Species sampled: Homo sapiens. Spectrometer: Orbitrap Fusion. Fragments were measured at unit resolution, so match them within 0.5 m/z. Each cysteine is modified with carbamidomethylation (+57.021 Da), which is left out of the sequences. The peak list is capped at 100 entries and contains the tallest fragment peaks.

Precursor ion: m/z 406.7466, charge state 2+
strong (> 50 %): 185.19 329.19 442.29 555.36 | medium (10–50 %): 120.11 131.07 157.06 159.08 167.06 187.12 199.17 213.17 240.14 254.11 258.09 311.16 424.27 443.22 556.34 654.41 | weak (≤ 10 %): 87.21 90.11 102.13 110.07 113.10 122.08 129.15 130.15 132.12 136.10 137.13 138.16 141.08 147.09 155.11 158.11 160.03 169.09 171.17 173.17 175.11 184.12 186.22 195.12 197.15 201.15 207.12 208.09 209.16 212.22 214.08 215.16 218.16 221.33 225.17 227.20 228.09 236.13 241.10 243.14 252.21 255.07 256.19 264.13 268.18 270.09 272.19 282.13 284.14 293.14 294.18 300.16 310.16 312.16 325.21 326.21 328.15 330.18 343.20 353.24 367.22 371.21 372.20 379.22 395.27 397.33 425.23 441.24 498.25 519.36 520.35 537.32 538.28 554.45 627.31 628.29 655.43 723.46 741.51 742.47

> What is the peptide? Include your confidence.
ASVLLGSR(+10)
P(correct): 99%

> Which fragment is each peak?
a2 at 131.07 | b2-H2O at 141.08 | b2 at 159.08 | y1-H2O at 167.06 | y1 at 185.19 | b3-H2O at 240.14 | y2-H2O at 254.11 | b3 at 258.09 | y2 at 272.19 | y3-H2O at 311.16 | y3 at 329.19 | b4-H2O at 353.24 | y4-H2O at 424.27 | y4 at 442.29 | y4+i at 443.22 | y5-H2O at 537.32 | y5 at 555.36 | y5+i at 556.34 | y6 at 654.41 | y6+i at 655.43 | y7-H2O at 723.46 | y7 at 741.51 | y7+i at 742.47

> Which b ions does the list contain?
b2 and b3.

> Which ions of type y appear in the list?
y1, y2, y3, y4, y5, y6 and y7.

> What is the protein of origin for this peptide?
Nuclear pore complex protein Nup93 (NUP93, Q8N1F7), residues 60 to 67.